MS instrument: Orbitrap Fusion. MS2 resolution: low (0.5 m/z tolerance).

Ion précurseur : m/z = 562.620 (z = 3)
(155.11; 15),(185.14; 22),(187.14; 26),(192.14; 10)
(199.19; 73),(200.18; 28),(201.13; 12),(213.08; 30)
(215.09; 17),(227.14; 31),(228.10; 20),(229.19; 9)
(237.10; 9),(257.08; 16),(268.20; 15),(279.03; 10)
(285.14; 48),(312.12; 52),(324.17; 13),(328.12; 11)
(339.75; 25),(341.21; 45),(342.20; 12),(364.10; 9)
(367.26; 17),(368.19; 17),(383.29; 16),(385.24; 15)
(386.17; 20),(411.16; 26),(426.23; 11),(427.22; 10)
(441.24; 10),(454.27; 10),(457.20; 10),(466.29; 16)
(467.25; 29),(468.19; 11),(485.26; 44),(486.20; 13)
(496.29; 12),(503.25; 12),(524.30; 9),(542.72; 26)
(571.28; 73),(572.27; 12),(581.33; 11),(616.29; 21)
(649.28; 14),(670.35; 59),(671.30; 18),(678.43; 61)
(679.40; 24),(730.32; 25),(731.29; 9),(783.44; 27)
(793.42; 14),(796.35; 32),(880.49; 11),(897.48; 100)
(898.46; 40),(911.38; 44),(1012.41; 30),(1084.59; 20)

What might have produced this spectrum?
HFTVMNYDPDVVLK[+8.0142]
Assignment confidence: almost certain, 99%
Competing matches: none in contention

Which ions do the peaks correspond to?
y1 (155.11), a2 (257.08), y2 (268.20), b2 (285.14), y6²⁺ (339.75), y3 (367.26), b3 (386.17), y4 (466.29), b4-H2O (467.25), b4-H2O 13C (468.19), b4 (485.26), b4 13C (486.20), y5 (581.33), b5 (616.29), y6 (678.43), y6 13C (679.40), b6 (730.32), b6 13C (731.29), y7 (793.42)